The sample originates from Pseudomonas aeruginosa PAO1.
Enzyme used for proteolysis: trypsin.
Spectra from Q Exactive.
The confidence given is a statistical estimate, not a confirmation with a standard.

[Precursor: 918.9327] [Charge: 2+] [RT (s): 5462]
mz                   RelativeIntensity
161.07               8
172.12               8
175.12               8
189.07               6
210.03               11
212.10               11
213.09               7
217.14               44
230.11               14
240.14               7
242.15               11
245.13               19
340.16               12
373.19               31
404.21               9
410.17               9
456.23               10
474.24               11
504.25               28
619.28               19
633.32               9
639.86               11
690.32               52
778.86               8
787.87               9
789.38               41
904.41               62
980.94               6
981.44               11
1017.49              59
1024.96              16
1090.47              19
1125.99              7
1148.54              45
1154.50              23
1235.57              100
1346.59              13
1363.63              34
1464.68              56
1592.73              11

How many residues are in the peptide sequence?
17 residues.

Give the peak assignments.
y(1): 175.12
internal QT-H2O: 212.10
a(2): 217.14
internal QT: 230.11
internal IQ: 242.15
b(2): 245.13
b(3): 373.19
b(4)-H2O: 456.23
b(4): 474.24
y(5): 504.25
y(6): 619.28
y(7): 690.32
y(15)-H2O(2+): 787.87
y(8): 789.38
y(9): 904.41
y(10): 1017.49
y(11): 1148.54
y(12): 1235.57
y(13)-NH3: 1346.59
y(13): 1363.63
y(14): 1464.68
y(15): 1592.73

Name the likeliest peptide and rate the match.
MIQTQSMLDVADNSGAR [firm]

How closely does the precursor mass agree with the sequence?
Against the calculated m/z of 918.9326, the error is +0.1 ppm.